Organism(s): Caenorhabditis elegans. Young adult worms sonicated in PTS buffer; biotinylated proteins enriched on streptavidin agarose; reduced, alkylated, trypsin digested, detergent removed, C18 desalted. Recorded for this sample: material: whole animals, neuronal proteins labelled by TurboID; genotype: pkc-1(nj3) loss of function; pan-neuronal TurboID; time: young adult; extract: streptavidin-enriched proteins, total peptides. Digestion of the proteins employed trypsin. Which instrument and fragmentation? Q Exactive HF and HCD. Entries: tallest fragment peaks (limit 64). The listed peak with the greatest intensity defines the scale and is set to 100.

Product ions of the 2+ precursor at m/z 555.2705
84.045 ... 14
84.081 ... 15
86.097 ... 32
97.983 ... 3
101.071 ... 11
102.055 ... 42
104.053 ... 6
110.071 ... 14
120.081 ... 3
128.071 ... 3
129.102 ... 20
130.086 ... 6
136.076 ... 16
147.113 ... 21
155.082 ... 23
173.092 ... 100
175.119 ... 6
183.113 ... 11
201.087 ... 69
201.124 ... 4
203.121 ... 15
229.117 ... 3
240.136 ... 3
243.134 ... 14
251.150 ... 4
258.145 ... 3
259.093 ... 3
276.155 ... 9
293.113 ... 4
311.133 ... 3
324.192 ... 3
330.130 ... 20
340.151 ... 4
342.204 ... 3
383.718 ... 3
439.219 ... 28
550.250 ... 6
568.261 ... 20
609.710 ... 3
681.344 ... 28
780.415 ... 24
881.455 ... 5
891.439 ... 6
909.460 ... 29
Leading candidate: AEEVLEYEK (99%)
Elemental formula: C49H76N10O19
Theoretical neutral mass: 1108.5288 Da
Precursor mass error: -2.1 ppm
Intensity explained: 82%
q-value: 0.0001
Protein match: peptidylprolyl isomerase (fkb-6, O45418)
Species: Caenorhabditis elegans
Neutral mass: 1108.526 Da
Order not fixed by the main ion series: A1-E2
Ion assignments:
ion	m/z
immonium E-18	84.045
immonium K-17	84.081
immonium L/I	86.097
immonium E	102.055
y1-18	129.102
y1-17	130.086
immonium Y	136.076
y1	147.113
a2	173.092
b2	201.087
internal-EV-28	201.124
internal-EV	229.117
internal-LE	243.134
y2-18	258.145
internal-EE	259.093
y2	276.155
internal-EY	293.113
internal-EVL-18	324.192
b3	330.130
internal-EVL	342.204
y3	439.219
y4-18	550.250
y4	568.261
y5	681.344
y6	780.415
y7-18	891.439
y7	909.460